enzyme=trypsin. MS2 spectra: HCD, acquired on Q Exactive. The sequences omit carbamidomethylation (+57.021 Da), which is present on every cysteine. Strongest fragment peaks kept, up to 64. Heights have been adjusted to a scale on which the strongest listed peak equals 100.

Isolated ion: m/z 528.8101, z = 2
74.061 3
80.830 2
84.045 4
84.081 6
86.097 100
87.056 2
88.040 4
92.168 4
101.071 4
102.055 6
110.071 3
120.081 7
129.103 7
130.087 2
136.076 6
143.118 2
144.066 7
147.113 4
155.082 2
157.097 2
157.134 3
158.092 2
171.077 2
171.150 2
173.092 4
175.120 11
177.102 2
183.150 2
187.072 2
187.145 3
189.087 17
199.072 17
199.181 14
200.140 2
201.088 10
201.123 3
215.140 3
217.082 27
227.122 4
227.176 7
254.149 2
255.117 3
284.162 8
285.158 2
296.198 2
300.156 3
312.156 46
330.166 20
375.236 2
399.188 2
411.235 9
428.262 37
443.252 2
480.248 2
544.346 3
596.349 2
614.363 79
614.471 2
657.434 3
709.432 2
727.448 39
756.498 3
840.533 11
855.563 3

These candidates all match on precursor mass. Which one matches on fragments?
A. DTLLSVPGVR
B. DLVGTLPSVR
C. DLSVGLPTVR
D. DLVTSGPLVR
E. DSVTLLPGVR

The peptide is DTLLSVPGVR (A). Matched b and y ions by option: 8 for A, 1 for B, 2 for C, 1 for D and 2 for E.

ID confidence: high, 99%
Marked peaks: immonium T at 74.061, immonium L/I at 86.097, a1 at 88.040, internal GV-CO at 129.103, internal PG at 155.082, internal GV at 157.097, y1-NH3 at 158.092, y1 at 175.120, internal TL-CO at 187.145, a2 at 189.087, b2-H2O at 199.072, internal LL-CO at 199.181, internal LS at 201.123, internal TL at 215.140, b2 at 217.082, internal LL at 227.176, internal VPG at 254.149, internal SVP at 284.162, b3-H2O at 312.156, b3 at 330.166, y4-NH3 at 411.235, y4 at 428.262, b4 at 443.252, y6-H2O at 596.349, y6 at 614.363, y7-H2O at 709.432, y7 at 727.448, y8 at 840.533
Probably mixed in: AEVVLGNIIK, 2+, precursor 528.33. Ions: y1 at 147.113, b2 at 201.088, b3 at 300.156, y5 at 544.346, y6 at 657.434, y7 at 756.498, y8 at 855.563